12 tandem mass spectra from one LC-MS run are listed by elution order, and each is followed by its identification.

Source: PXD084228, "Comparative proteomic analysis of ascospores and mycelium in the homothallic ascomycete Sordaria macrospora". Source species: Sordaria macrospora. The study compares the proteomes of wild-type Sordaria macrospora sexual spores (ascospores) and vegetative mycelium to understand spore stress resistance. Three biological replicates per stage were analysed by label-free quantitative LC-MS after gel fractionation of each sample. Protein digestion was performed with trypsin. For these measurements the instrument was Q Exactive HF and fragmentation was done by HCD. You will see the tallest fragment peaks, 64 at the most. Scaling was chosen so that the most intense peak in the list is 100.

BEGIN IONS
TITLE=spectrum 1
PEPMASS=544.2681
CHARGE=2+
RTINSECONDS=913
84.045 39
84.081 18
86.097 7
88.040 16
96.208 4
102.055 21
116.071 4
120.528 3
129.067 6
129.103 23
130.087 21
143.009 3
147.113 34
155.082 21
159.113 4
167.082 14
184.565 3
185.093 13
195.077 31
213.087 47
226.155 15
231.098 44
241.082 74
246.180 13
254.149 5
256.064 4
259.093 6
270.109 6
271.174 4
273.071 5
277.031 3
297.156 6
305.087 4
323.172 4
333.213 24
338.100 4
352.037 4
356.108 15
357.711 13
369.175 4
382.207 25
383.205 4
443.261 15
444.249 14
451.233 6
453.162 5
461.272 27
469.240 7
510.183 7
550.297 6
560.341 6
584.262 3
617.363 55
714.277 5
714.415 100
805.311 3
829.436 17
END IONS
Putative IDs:
1. EEDPGVQSVK - confident, 99%
Chemical formula: C45H74N12O19
Protein's organism: Sordaria macrospora
Measured neutral mass: 1086.522 Da
Peaks accounted for: 147.113 y1; 246.180 y2; 333.213 y3; 461.272 y4; 560.341 y5; 617.363 y6; 714.415 y7; 357.711 y7²⁺; 829.436 y8; 259.093 b2; 129.103 y1-H2O; 130.087 y1-NH3; 443.261 y4-H2O; 444.249 y4-NH3; 241.082 b2-H2O; 356.108 b3-H2O; 453.162 b4-H2O; 510.183 b5-H2O; 102.055 a1; 231.098 a2; 155.082 int. PG; 185.093 int. DP-CO; 213.087 int. DP; 254.149 int. PGV; 270.109 int. DPG; 369.175 int. DPGV; 382.207 int. PGVQ; 469.240 int. PGVQS; 84.045 Imm-E-H2O; 84.081 Imm-K-NH3; 88.040 Imm-D

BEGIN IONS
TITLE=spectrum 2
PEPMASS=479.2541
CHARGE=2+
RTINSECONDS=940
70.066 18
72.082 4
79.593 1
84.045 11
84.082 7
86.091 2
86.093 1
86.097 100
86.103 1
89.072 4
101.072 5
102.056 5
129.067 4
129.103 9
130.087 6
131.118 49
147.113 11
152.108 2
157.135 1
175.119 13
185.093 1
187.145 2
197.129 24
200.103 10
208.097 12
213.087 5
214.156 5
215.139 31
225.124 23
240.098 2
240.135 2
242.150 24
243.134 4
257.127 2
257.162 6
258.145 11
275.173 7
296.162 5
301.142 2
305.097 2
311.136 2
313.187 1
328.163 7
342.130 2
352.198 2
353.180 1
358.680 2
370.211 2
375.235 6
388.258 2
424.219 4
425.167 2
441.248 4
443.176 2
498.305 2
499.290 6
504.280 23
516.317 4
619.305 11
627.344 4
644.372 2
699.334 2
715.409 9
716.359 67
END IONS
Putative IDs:
1. LQPDETVR - confident, 99%
Chemical formula: C40H68N12O15
Protein's organism: Sordaria macrospora
Measured neutral mass: 956.494 Da
Peaks accounted for: 175.119 y1; 375.235 y3; 504.280 y4; 619.305 y5; 716.359 y6; 358.680 y6²⁺; 242.150 b2; 257.162 y2-NH3; 699.334 y6-NH3; 225.124 b2-NH3; 214.156 a2; 185.093 int. PD-CO; 213.087 int. PD; 342.130 int. PDE; 443.176 int. PDET; 70.066 Imm-P; 72.082 Imm-V; 84.045 Imm-E-H2O; 86.097 Imm-L/I; 101.072 Imm-Q; 102.056 Imm-E
Looks chimeric with: ELAQQIQK/2 at m/z 479.28, with 147.113 y1; 243.134 b2; 275.173 y2; 388.258 y3; 516.317 y4; 644.372 y5; 715.409 y6

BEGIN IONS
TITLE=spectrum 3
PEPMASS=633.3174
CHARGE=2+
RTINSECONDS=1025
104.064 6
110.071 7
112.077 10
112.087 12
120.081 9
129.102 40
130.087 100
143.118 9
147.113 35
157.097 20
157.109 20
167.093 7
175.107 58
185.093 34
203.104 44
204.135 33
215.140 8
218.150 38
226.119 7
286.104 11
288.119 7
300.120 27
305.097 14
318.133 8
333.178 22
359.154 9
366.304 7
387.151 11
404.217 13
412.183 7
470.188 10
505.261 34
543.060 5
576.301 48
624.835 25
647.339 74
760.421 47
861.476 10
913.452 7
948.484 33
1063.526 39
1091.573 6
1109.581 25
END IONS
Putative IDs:
1. TTDSTLAATADAK - confident, 99%
Chemical formula: C51H88N14O23
Protein's organism: Sordaria macrospora
Measured neutral mass: 1264.620 Da
Peaks accounted for: 147.113 y1; 218.150 y2; 333.178 y3; 404.217 y4; 505.261 y5; 576.301 y6; 647.339 y7; 760.421 y8; 861.476 y9; 948.484 y10; 1063.526 y11; 203.104 b2; 318.133 b3; 129.102 y1-H2O; 130.087 y1-NH3; 185.093 b2-H2O; 300.120 b3-H2O; 387.151 b4-H2O; 175.107 a2; 215.140 int. TL; 288.119 int. TAD; 359.154 int. ATAD

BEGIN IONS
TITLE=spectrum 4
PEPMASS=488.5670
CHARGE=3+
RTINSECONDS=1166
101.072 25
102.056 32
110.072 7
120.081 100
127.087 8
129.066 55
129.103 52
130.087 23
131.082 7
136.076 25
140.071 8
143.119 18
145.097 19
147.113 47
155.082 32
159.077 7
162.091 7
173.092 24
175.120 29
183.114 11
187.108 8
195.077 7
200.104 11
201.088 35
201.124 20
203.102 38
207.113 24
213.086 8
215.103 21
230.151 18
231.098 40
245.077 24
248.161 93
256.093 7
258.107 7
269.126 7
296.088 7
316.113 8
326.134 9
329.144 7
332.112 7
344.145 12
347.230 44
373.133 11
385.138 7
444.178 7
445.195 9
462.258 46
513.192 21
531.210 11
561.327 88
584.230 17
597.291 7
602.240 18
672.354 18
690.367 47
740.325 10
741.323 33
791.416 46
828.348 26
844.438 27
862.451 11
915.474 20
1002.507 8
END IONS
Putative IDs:
1. AGAEDSAATEVDVTK - confident, 99%
Chemical formula: C59H98N16O27
Protein's organism: Sordaria macrospora
Measured neutral mass: 1462.679 Da
Peaks accounted for: 147.113 y1; 248.161 y2; 347.230 y3; 462.258 y4; 561.327 y5; 690.367 y6; 791.416 y7; 862.451 y8; 129.066 b2; 200.104 b3; 329.144 b4; 444.178 b5; 531.210 b6; 602.240 b7; 129.103 y1-H2O; 130.087 y1-NH3; 230.151 y2-H2O; 672.354 y6-H2O; 844.438 y8-H2O; 915.474 y9-H2O; 1002.507 y10-H2O; 513.192 b6-H2O; 584.230 b7-H2O; 101.072 a2; 131.082 int. SA-CO; 145.097 int. AT-CO; 155.082 int. AT-H2O; 159.077 int. SA; 173.092 int. AT; 183.114 int. VT-H2O; 187.108 int. VD-CO; 201.088 int. AE; 201.124 int. VT; 203.102 int. TE-CO; 213.086 int. TE-H2O; 215.103 int. VD; 231.098 int. TE; 245.077 int. ED; 258.107 int. GAE; 316.113 int. AED; 326.134 int. EVD-H2O; 332.112 int. EDS; 344.145 int. EVD; 445.195 int. TEVD; 102.056 Imm-E

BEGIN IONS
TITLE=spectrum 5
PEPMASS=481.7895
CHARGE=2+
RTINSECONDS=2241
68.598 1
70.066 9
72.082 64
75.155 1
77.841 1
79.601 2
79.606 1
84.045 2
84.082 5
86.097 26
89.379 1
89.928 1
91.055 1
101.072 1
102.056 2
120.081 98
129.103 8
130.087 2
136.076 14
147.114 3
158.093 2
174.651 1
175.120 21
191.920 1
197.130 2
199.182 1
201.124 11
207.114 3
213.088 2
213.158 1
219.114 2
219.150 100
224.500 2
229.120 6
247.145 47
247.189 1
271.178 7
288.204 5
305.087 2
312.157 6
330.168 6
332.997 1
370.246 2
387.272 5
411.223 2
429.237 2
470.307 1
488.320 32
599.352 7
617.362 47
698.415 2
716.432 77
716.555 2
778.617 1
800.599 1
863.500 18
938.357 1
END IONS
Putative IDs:
1. VFVETVLR - confident, 99%
Chemical formula: C45H75N11O12
Protein's organism: Sordaria macrospora
Measured neutral mass: 961.564 Da
Peaks accounted for: 175.120 y1; 288.204 y2; 387.272 y3; 488.320 y4; 617.362 y5; 716.432 y6; 863.500 y7; 247.145 b2; 158.093 y1-NH3; 271.178 y2-NH3; 370.246 y3-NH3; 470.307 y4-H2O; 599.352 y5-H2O; 698.415 y6-H2O; 219.150 a2; 201.124 int. TV; 213.158 int. VL; 229.120 int. VE; 312.157 int. VET-H2O; 330.168 int. VET; 429.237 int. VETV; 72.082 Imm-V; 84.045 Imm-E-H2O; 86.097 Imm-L/I; 102.056 Imm-E; 120.081 Imm-F

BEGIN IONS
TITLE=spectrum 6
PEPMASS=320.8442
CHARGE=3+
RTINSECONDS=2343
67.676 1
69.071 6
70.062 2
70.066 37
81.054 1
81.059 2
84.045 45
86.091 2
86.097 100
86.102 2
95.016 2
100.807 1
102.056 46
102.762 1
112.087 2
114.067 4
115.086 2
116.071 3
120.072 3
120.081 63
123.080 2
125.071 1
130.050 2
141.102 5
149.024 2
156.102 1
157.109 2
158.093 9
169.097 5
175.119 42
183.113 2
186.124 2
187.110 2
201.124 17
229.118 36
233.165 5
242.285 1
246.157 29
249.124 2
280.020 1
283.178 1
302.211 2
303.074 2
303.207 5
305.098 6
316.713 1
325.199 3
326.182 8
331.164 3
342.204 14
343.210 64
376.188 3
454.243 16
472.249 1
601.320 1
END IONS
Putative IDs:
1. IDIFEPAR - confident, 99%
Chemical formula: C44H69N11O13
Measured neutral mass: 959.511 Da
Peaks accounted for: 175.119 y1; 246.157 y2; 343.210 y3; 472.249 y4; 229.118 b2; 342.204 b3; 157.109 y1-H2O; 158.093 y1-NH3; 325.199 y3-H2O; 326.182 y3-NH3; 454.243 y4-H2O; 201.124 a2; 141.102 int. PA-CO; 169.097 int. PA; 376.188 int. DIF; 70.066 Imm-P; 84.045 Imm-E-H2O; 86.097 Imm-L/I; 102.056 Imm-E; 112.087 Imm-R-NH3; 120.081 Imm-F

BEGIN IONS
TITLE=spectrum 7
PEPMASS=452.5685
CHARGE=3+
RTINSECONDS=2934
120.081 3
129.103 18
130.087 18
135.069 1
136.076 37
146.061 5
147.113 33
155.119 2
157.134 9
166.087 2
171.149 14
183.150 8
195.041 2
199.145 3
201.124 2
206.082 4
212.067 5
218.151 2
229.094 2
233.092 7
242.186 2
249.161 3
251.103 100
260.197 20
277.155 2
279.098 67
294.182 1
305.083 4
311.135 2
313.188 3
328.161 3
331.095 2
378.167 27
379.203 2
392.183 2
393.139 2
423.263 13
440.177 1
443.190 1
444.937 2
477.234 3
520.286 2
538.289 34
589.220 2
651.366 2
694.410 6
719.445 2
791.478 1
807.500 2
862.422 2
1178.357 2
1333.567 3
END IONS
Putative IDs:
1. DYVVNNIDYLK - confident, 99%
Chemical formula: C62H94N14O20
Protein's organism: Sordaria macrospora
Measured neutral mass: 1354.684 Da
Peaks accounted for: 147.113 y1; 260.197 y2; 423.263 y3; 538.289 y4; 279.098 b2; 378.167 b3; 477.234 b4; 129.103 y1-H2O; 130.087 y1-NH3; 242.186 y2-H2O; 251.103 a2; 171.149 int. VV-CO; 199.145 int. VV; 229.094 int. NN; 249.161 int. YL-CO; 277.155 int. YL; 313.188 int. VVN; 328.161 int. VNN; 392.183 int. IDY; 136.076 Imm-Y

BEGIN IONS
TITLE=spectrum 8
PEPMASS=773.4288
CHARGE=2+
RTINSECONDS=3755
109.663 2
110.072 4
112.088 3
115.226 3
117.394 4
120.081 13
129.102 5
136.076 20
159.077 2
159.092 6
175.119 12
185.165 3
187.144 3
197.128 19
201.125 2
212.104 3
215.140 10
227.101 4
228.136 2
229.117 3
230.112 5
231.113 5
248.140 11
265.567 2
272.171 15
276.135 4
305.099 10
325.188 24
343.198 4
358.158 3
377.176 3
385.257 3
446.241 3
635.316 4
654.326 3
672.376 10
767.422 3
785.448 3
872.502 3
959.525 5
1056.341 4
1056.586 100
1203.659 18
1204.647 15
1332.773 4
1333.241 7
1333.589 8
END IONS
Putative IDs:
1. LTQFPSSITWIPR - confident, 99%
Chemical formula: C73H112N18O19
Protein's organism: Sordaria macrospora
Measured neutral mass: 1544.843 Da
Peaks accounted for: 175.119 y1; 272.171 y2; 385.257 y3; 872.502 y7; 959.525 y8; 1056.586 y9; 1203.659 y10; 215.140 b2; 343.198 b3; 197.128 b2-H2O; 325.188 b3-H2O; 187.144 a2; 201.125 int. SI; 212.104 int. TQ-H2O; 230.112 int. TQ; 248.140 int. QF-CO; 276.135 int. QF; 112.088 Imm-R-NH3; 120.081 Imm-F; 159.092 Imm-W

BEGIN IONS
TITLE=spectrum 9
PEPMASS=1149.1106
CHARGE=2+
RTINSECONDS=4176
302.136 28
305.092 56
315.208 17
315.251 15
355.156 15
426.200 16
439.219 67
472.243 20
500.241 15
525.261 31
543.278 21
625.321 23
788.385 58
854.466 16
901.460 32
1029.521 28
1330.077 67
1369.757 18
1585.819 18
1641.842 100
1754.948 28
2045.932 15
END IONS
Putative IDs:
1. AAVTEAIGSQNLLQIYSVYEK - fairly confident, 90%
Chemical formula: C103H165N25O34
Protein's organism: Sordaria macrospora
Measured neutral mass: 2296.207 Da
Peaks accounted for: 439.219 y3; 625.321 y5; 788.385 y6; 901.460 y7; 1029.521 y8; 1369.757 y11; 1641.842 y14; 1754.948 y15; 472.243 b5; 543.278 b6; 525.261 b6-H2O; 302.136 int. TEA

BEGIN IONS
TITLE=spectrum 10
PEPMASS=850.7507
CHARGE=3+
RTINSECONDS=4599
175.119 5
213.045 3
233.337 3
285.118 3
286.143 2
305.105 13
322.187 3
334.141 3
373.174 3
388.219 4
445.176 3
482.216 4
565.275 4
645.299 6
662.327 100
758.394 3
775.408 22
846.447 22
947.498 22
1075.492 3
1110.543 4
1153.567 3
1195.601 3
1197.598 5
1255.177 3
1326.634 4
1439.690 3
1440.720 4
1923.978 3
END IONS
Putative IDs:
1. ASSGLDVLC(+57.02)HALESYTAIPFNER - fairly confident, 90%
Chemical formula: C111H172N30O37S
Protein's organism: Sordaria macrospora
Measured neutral mass: 2549.230 Da
Peaks accounted for: 175.119 y1; 565.275 y4; 662.327 y5; 775.408 y6; 846.447 y7; 947.498 y8; 1110.543 y9; 1197.598 y10; 1326.634 y11; 1439.690 y12; 645.299 y5-NH3; 758.394 y6-NH3; 285.118 b4-H2O; 322.187 int. HAL; 373.174 int. SGLD; 482.216 int. LC(+57.02)HA

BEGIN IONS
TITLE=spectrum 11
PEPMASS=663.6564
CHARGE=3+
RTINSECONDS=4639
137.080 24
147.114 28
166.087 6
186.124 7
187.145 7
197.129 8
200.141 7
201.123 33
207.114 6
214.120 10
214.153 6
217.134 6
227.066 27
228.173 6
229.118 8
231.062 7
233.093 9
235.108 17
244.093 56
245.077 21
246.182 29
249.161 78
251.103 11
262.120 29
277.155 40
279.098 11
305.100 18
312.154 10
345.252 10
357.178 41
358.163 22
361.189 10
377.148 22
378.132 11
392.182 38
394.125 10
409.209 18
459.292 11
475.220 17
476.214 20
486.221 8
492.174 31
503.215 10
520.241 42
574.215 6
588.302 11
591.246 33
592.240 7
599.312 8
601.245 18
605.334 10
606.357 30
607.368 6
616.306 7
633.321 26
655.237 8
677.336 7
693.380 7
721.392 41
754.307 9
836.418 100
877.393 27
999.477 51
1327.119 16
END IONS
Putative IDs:
1. YLDQIEDLYDDFNVVK - confident, 99%
Chemical formula: C91H133N19O31
Protein's organism: Sordaria macrospora
Measured neutral mass: 1987.947 Da
Peaks accounted for: 147.114 y1; 246.182 y2; 345.252 y3; 459.292 y4; 606.357 y5; 721.392 y6; 836.418 y7; 999.477 y8; 277.155 b2; 392.182 b3; 520.241 b4; 633.321 b5; 877.393 b7; 228.173 y2-H2O; 503.215 b4-NH3; 616.306 b5-NH3; 249.161 a2; 605.334 a5; 186.124 int. NV-CO; 201.123 int. LD-CO; 214.120 int. NV; 227.066 int. ED-H2O; 229.118 int. LD; 231.062 int. DD; 244.093 int. DQ; 245.077 int. ED; 251.103 int. YD-CO; 262.120 int. FN; 279.098 int. YD; 357.178 int. LDQ; 358.163 int. IED; 361.189 int. FNV; 377.148 int. DFN; 378.132 int. DDF; 394.125 int. YDD; 476.214 int. DFNV; 486.221 int. DQIE; 492.174 int. DDFN

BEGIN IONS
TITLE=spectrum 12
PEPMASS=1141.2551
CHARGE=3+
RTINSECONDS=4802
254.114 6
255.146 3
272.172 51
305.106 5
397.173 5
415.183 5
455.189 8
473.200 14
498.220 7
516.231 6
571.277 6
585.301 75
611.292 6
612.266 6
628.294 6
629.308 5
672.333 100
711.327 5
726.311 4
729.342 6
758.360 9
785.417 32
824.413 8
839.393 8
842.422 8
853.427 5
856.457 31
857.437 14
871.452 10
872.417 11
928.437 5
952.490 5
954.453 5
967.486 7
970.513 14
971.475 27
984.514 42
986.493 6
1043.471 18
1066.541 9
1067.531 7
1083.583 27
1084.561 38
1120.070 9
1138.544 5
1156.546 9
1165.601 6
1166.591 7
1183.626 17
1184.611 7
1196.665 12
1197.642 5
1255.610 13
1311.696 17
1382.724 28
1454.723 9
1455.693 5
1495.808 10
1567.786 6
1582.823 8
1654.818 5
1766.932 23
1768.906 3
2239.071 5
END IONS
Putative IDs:
1. VNPTSETIELVPSSSNPSSIADLVQAISPSEPR - confident, 99%
Chemical formula: C146H241N39O55
Protein's organism: Sordaria macrospora
Measured neutral mass: 3420.743 Da
Peaks accounted for: 272.172 y2; 585.301 y5; 672.333 y6; 785.417 y7; 856.457 y8; 984.514 y9; 1083.583 y10; 1196.665 y11; 1311.696 y12; 1382.724 y13; 1495.808 y14; 1766.932 y17; 1120.070 y22²⁺; 628.294 b6; 729.342 b7; 842.422 b8; 971.475 b9; 1084.561 b10; 1183.626 b11; 1454.723 b14; 255.146 y2-NH3; 967.486 y9-NH3; 711.327 b7-H2O; 824.413 b8-H2O; 954.453 b9-NH3; 1066.541 b10-H2O; 1067.531 b10-NH3; 1165.601 b11-H2O; 1166.591 b11-NH3; 415.183 int. PTSE; 473.200 int. PSSSN; 516.231 int. PTSET; 571.277 int. PSSIAD